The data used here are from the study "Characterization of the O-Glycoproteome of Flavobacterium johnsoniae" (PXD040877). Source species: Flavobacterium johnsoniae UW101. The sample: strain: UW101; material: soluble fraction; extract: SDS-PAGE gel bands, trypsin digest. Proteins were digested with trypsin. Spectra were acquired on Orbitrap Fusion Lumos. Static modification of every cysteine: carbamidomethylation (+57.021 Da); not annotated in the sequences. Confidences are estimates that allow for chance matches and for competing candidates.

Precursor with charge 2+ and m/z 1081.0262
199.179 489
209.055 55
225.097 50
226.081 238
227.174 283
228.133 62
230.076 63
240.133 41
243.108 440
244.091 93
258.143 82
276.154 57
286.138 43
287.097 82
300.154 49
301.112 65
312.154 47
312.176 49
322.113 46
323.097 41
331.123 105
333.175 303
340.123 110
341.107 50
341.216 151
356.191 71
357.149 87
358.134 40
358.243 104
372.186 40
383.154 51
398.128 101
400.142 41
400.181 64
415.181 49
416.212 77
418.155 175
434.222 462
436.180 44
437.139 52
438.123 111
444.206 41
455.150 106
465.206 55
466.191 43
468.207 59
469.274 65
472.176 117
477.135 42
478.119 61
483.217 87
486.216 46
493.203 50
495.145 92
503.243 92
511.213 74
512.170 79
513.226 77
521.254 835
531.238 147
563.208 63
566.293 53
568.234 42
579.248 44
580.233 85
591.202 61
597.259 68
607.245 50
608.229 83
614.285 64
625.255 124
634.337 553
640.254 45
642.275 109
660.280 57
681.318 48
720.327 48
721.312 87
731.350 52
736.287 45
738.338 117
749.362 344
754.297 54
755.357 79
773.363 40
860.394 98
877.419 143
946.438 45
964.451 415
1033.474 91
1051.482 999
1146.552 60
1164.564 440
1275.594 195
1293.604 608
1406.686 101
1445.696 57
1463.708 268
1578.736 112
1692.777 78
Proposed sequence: LINQNN[+0.9840]GIEISSQDLSTGEK
Conf.: good
Chemical formula: C89H149N25O37
Explained intensity: 73%
Protein match: AAA ATPase (Fjoh_4877, A5FA88)
Residues: 239-258
Taxon: Flavobacterium johnsoniae
Order not fixed by the main ion series: E19-K20
Explained peaks: a(2) at 199.18 | b(2) at 227.17 | int. IN at 228.13 | int. NN[+0.9840] at 230.08 | int. NQ at 243.11 | int. QD at 244.09 | y(2)-H2O at 258.14 | y(2) at 276.15 | int. N[+0.9840]GI at 286.14 | int. NN[+0.9840]G at 287.10 | int. GIE at 300.15 | int. SQD at 331.12 | y(3) at 333.18 | b(3) at 341.22 | int. INQ at 356.19 | int. NQN at 357.15 | int. QNN[+0.9840] at 358.13 | int. NN[+0.9840]GI at 400.18 | int. N[+0.9840]GIE at 415.18 | y(4)-H2O at 416.21 | int. SSQD at 418.16 | y(4) at 434.22 | int. SQDL at 444.21 | b(4) at 469.27 | int. NQNN[+0.9840] at 472.18 | y(5)-H2O at 503.24 | y(5) at 521.25 | b(5)-NH3 at 566.29 | y(6) at 634.34 | b(6)-NH3 at 681.32 | y(7)-H2O at 731.35 | b(7)-NH3 at 738.34 | y(7) at 749.36 | b(7) at 755.36 | y(8)-NH3 at 860.39 | y(8) at 877.42 | y(9)-H2O at 946.44 | y(9) at 964.45 | y(10)-H2O at 1033.47 | y(10) at 1051.48 | y(11)-H2O at 1146.55 | y(11) at 1164.56 | y(12)-H2O at 1275.59 | y(12) at 1293.60 | y(13) at 1406.69 | y(14)-H2O at 1445.70 | y(14) at 1463.71 | y(15) at 1578.74 | y(16) at 1692.78